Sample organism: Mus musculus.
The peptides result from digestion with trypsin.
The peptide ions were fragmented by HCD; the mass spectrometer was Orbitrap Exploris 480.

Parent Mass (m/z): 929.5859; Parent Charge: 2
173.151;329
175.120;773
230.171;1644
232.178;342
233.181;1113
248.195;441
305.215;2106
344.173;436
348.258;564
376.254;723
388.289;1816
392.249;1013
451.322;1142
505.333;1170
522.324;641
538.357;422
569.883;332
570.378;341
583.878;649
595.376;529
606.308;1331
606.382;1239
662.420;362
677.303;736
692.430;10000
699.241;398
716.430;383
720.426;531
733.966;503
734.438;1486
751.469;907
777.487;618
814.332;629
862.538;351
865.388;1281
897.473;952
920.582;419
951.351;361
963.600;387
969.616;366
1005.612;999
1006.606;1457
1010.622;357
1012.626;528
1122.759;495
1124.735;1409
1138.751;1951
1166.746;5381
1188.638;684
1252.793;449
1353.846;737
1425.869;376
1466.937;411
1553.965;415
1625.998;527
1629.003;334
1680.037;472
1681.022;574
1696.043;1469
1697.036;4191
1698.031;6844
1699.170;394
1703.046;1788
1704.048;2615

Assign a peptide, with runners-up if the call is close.
[+304.2071]-SLTQK[+304.2071]PGSK[+304.2071] (confidence 99%)

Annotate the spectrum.
451.322: y1+ +K[+304.2071] | 538.357: y2+ +S | 595.376: y3+ +G | 692.430: y4+ +P | 1124.735: y5+ +K[+304.2071] | 1252.793: y6+ +Q | 1353.846: y7+ +T | 1466.937: y8+ +L | 733.966: y8++ | 392.249: b1+ +[+304.2071]-S | 505.333: b2+ +L | 606.382: b3+ +T | 734.438: b4+ +Q | 1166.746: b5+ +K[+304.2071] | 583.878: b5++ | 716.430: b4-H2O+ | 1138.751: a5+ | 920.582: precursor-H2O++ | 662.420: TQK[+304.2071] internal | 305.215: intact tag

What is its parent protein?
Regulating synaptic membrane exocytosis protein 1 (Rims1, Q99NE5), residues 1333 to 1341.

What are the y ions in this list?
y1, y2, y3, y4, y5, y6, y7 and y8.